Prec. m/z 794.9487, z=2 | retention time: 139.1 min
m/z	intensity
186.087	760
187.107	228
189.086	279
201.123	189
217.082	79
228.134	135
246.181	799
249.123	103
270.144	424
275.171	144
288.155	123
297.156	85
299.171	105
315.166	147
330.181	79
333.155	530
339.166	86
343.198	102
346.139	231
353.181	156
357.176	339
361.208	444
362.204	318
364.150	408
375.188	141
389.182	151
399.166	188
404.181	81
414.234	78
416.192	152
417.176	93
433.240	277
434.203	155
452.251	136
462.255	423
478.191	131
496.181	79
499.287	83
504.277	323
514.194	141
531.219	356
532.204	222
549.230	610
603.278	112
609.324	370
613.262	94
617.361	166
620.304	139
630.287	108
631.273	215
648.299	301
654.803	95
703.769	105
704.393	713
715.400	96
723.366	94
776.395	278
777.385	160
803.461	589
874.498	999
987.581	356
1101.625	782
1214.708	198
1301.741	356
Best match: STVSLNLAVSLAASGAK, 99%
Elemental formula: C68H121N19O24
Calculated monoisotopic mass: 1587.8832 Da
Precursor mass error: -0.2 ppm
Cleavages seen: 13 of 16
Protein: Iron-sulfur cluster carrier protein (CT1785, Q8KBK2)
Taxon: Chlorobaculum tepidum
Measured neutral mass: 1587.883 Da
Stretches of unproven order: S1-T2, G15-K17
Peak annotations:
187.107 → int(VS)
189.086 → b2
201.123 → y2-NH3
228.134 → int(LN)
270.144 → b3-H2O
275.171 → y3
288.155 → b3
297.156 → int(SLN-H2O)
299.171 → int(NLA)
315.166 → int(SLN)
343.198 → int(SLAA)
357.176 → b4-H2O
362.204 → y4
375.188 → b4
414.234 → int(VSLN)
433.240 → y5
504.277 → y6
617.361 → y7
704.393 → y8
715.400 → b7
803.461 → y9
874.498 → y10
987.581 → y11
1101.625 → y12
1214.708 → y13
1301.741 → y14

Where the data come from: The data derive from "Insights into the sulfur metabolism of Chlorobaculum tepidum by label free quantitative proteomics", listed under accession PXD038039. Source species: Chlorobaculum tepidum TLS. Experimental condition: material: whole cell lysate; time: 20 hours post incubation. The proteins underwent trypsin digestion. Fragmentation mode: HCD.